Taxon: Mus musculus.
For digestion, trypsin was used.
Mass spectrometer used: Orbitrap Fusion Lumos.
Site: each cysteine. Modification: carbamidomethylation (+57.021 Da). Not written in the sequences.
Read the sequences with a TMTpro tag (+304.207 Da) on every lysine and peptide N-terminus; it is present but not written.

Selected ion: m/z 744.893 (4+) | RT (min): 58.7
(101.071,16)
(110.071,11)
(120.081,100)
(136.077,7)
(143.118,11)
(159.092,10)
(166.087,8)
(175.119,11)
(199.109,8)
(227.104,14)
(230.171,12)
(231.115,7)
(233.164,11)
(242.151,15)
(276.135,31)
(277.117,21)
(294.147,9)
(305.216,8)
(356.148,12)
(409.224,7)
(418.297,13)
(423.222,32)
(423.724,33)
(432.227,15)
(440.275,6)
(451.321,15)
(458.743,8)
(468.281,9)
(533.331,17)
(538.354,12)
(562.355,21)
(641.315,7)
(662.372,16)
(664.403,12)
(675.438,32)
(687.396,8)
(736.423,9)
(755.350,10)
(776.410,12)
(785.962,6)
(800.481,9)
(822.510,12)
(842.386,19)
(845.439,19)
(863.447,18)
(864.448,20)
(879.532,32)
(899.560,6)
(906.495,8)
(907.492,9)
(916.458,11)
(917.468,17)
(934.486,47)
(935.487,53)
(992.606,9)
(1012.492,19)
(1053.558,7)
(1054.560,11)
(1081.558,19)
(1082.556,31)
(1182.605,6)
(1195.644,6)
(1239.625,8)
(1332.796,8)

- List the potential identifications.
  SLGLFGIQVPEEYGGLGLSNTMYAR
Assignment confidence: very high, 99%
Lower-ranked matches: none in contention

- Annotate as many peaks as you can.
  {"175.119": "y1", "409.224": "y3", "641.315": "y5", "755.350": "y6", "842.386": "y7", "1012.492": "y9", "1182.605": "y11", "1239.625": "y12", "562.355": "b3", "675.438": "b4", "822.510": "b5", "879.532": "b6", "992.606": "b7", "356.148": "int(PEE)", "101.071": "immonium Q", "120.081": "immonium F", "136.077": "immonium Y", "305.216": "tag ion"}